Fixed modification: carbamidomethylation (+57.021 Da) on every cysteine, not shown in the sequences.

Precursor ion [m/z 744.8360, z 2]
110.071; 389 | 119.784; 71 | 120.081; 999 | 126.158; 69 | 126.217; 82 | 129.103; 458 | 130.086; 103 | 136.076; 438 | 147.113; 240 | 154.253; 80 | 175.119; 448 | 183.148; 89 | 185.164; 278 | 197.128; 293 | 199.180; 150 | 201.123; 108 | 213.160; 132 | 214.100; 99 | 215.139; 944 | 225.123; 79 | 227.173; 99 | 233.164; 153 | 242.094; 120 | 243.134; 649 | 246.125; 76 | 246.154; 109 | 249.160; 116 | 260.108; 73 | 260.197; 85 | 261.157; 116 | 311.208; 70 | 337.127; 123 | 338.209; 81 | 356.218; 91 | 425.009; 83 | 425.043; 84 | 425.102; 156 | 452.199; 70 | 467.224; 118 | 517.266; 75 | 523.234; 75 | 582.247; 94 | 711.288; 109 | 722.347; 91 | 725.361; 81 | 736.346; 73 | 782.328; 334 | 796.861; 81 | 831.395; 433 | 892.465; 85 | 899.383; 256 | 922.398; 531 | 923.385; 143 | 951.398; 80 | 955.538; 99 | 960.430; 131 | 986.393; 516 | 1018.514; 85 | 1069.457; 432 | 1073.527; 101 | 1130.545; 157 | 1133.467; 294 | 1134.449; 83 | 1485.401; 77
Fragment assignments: 175.119 is y1 | 467.224 is y3 | 582.247 is y4 | 711.288 is y5 | 782.328 is y6 | 986.393 is y8 | 1133.467 is y9 | 243.134 is b2 | 356.218 is b3 | 1069.457 is y9-CH4SO | 225.123 is b2-H2O | 338.209 is b3-H2O | 215.139 is a2 | 199.180 is internal-LL-CO | 227.173 is internal-LL | 233.164 is internal-LF-CO | 261.157 is internal-LF | 120.081 is imm F | 136.076 is imm Y
Leading candidate: ELLFGM(ox)AEDYER, high
Mods: oxidation on M6
Formula: C65H97N15O23S
Mass error: -1.9 ppm
Matched intensity: 49%
Cleavages seen: 8 of 11
Species: Drosophila melanogaster
Observed mass: 1487.657 Da
Residues whose order the peaks leave open: E1-L2, G5-M6, Y10-E11

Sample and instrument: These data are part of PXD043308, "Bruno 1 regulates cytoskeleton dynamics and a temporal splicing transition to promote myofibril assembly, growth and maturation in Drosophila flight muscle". Biological source: Drosophila melanogaster. Experimental condition: material: flight muscle. Proteins were cut into peptides with trypsin. Acquisition: HCD on Q Exactive HF.